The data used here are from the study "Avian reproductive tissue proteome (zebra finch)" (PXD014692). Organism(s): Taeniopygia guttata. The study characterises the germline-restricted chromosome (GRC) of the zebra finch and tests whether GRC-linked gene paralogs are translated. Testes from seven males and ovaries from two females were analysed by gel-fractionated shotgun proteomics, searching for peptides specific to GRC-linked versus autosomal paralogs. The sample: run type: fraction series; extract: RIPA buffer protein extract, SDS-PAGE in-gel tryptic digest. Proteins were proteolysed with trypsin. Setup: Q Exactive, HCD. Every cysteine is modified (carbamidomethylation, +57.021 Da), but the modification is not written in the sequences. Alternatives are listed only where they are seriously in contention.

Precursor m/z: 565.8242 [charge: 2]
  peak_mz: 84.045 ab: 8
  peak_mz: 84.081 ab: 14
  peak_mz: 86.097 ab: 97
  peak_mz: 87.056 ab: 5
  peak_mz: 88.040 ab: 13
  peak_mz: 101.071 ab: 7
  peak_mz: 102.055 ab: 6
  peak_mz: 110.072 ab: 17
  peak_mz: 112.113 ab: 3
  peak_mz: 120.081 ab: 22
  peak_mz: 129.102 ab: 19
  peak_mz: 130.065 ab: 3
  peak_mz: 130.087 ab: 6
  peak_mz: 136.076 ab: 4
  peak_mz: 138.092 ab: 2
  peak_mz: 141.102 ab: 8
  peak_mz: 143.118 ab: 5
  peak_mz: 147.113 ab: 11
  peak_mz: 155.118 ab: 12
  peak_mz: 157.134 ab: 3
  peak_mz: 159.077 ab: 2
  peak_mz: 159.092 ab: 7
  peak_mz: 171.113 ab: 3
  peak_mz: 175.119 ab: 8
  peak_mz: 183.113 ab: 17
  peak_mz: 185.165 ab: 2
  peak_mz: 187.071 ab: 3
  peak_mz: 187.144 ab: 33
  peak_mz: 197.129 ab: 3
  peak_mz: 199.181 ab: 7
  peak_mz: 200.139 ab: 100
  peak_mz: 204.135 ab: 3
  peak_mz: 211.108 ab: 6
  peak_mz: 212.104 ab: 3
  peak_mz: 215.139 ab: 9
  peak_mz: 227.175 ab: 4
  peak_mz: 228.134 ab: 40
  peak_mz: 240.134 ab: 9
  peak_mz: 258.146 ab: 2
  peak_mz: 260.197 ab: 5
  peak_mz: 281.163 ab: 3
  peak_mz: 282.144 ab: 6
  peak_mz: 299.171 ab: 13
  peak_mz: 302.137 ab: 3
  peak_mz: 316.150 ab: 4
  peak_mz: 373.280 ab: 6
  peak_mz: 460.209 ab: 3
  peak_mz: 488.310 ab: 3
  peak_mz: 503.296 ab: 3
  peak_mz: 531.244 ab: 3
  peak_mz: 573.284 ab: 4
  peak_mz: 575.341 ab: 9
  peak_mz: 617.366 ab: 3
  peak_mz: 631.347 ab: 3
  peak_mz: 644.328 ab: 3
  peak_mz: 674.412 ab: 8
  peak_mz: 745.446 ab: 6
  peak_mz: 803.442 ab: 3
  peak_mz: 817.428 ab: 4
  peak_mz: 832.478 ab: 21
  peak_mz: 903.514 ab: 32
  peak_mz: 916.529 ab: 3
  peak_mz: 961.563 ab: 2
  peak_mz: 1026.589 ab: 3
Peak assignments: 147.113 -> y1, 260.197 -> y2, 373.280 -> y3, 488.310 -> y4, 575.341 -> y5, 674.412 -> y6, 745.446 -> y7, 832.478 -> y8, 903.514 -> y9, 228.134 -> b2, 299.171 -> b3, 129.102 -> y1-H2O, 130.087 -> y1-NH3, 211.108 -> b2-NH3, 281.163 -> b3-H2O, 282.144 -> b3-NH3, 87.056 -> a1, 200.139 -> a2, 143.118 -> internal AV-CO, 159.077 -> internal AS, 171.113 -> internal AV, 199.181 -> internal LL-CO, 227.175 -> internal LL, 240.134 -> internal SAV-H2O, 258.146 -> internal SAV, 302.137 -> internal VSD, 316.150 -> internal SDL, 84.081 -> Imm-K-NH3, 86.097 -> Imm-L/I, 88.040 -> Imm-D
Candidates:
1. NLASAVSDLLK [0.99]
Molecular formula: C49H87N13O17
Explained intensity: 68%
Backbone bonds with an ion: 9 of 10
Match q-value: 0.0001
Protein's organism: Taeniopygia guttata
Measured neutral mass: 1129.634 Da